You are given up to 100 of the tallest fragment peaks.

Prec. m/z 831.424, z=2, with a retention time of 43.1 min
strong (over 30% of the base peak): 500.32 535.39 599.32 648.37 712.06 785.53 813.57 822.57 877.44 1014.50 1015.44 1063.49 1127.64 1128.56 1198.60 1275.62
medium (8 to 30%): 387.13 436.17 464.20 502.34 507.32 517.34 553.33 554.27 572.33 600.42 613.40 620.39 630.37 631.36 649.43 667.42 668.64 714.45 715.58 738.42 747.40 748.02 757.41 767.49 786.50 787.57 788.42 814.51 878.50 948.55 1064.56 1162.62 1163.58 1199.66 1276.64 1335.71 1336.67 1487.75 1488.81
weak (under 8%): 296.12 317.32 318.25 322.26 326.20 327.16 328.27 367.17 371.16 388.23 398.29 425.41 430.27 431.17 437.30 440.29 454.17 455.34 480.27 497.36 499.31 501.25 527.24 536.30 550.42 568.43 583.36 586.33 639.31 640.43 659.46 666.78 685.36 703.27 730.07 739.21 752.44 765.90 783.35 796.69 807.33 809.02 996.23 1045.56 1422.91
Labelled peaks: y3 387.13; y4 500.32; y5 599.32; y6 714.45; y7 877.44; y8 1014.50; y9 1127.64; y10 1198.60; y11 1335.71; y11^2 668.64; y12^2 712.06; y13^2 747.40; b4 327.16; b5 464.20; b6 535.39; b7 648.37; b8 785.53; b9 948.55; b10 1063.49; b11 1162.62; b12 1275.62; b14 1487.75; y13-H2O^2 738.42; b6-H2O 517.34; b7-H2O 630.37; b8-H2O 767.49; b10-H2O 1045.56; a5 436.17; a6 507.32; a7 620.39; a8 757.41; parent-H2O^2 822.57; y3 isotope 388.23; y4 isotope 501.25; b6 isotope 536.30; y5 isotope 600.42; b7 isotope 649.43; y6 isotope 715.58; b8 isotope 786.50; y7 isotope 878.50; y8 isotope 1015.44; b10 isotope 1064.56; y9 isotope 1128.56; b11 isotope 1163.58; y10 isotope 1199.66; b12 isotope 1276.64; y11 isotope 1336.67; b14 isotope 1488.81
Matches:
1. PAASHALHYDVLPDR, 0.99
Mods: none
Molecular formula: C74H112N22O22
Share of listed intensity explained: 76%
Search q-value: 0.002
Protein: Bacilliredoxin SAV1514 (SAV1514, Q99TX9)
Residues: 61-75
Organism: Staphylococcus aureus
Residues the ladder does not order: P1-A2, P13-D14

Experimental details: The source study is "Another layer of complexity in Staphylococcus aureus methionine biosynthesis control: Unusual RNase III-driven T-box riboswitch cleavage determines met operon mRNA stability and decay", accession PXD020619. Sample from Staphylococcus aureus subsp. aureus str. Newman. Conditions of this sample: strain: Newman; material: cells; medium: chemically defined medium without methionine; treatment: methionine addition after methionine deprivation; dose: 10 mM methionine; time: 240 min after methionine addition; method: Orbitrap Elite, label-free. Digestion protease: trypsin. For these spectra the fragmentation method was CID. Fragments were measured at unit resolution, so match them within 0.5 m/z.